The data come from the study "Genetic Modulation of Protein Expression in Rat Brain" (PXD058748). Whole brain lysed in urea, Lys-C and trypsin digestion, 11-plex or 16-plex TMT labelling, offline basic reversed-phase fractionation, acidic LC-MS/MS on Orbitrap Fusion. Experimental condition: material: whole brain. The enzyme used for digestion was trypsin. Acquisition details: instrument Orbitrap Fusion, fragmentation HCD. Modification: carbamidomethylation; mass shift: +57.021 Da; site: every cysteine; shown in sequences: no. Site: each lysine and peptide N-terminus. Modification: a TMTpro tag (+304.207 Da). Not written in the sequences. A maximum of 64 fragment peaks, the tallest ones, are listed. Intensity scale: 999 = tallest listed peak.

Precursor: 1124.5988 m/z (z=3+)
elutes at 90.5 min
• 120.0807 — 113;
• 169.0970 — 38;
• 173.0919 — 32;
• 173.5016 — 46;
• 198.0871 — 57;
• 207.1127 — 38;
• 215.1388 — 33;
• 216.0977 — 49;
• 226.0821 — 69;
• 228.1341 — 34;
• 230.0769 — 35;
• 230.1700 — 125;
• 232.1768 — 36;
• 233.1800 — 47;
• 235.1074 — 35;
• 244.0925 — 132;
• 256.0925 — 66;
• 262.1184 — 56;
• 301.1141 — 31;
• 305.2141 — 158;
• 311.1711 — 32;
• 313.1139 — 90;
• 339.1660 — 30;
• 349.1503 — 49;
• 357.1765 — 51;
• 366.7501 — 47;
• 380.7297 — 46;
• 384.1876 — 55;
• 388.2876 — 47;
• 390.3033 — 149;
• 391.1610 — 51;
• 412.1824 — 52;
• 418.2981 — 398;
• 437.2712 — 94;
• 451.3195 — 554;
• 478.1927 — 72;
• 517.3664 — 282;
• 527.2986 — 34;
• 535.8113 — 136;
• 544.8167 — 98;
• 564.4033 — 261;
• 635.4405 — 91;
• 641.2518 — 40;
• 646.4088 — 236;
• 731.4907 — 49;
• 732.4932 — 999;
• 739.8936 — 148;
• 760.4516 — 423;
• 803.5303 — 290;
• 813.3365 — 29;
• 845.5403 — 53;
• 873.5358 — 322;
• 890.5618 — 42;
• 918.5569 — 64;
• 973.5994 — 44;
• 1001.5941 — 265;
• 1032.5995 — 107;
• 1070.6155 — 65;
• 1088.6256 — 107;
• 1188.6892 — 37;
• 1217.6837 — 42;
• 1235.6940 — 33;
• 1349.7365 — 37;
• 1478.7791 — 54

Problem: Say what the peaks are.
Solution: 451.3195 is y1 | 564.4033 is y2 | 635.4405 is y3 | 732.4932 is y4 | 366.7501 is y4^2+ | 803.5303 is y5 | 918.5569 is y6 | 1032.5995 is y7 | 1188.6892 is y9 | 418.2981 is b1 | 517.3664 is b2 | 646.4088 is b3 | 760.4516 is b4 | 873.5358 is b5 | 1001.5941 is b6 | 1088.6256 is b7 | 1235.6940 is b8 | 1349.7365 is b9 | 1478.7791 is b10 | 1070.6155 is b7-H2O | 1217.6837 is b8-H2O | 390.3033 is a1 | 845.5403 is a5 | 973.5994 is a6 | 169.0970 is int(AP) | 173.0919 is int(TA) | 198.0871 is int(QS-H2O) | 207.1127 is int(SF-CO) | 215.1388 is int(IT) | 216.0977 is int(QS) | 226.0821 is int(EN-H2O) | 228.1341 is int(NL) | 230.0769 is int(ND) | 235.1074 is int(SF) | 244.0925 is int(EN) | 262.1184 is int(FN) | 301.1141 is int(NDA) | 339.1660 is int(ENL-H2O) | 349.1503 is int(SFN) | 357.1765 is int(ENL) | 391.1610 is int(FNE) | 478.1927 is int(SFNE) | 120.0807 is immonium F | 305.2141 is tag ion

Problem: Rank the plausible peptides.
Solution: {"IVENLQSFNEITAM[Oxidation]TGDGVNDAPALK": "90%"}

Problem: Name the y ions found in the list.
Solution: y1, y2, y3, y4, y5, y6, y7 and y9.

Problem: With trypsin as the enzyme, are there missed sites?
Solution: No, none.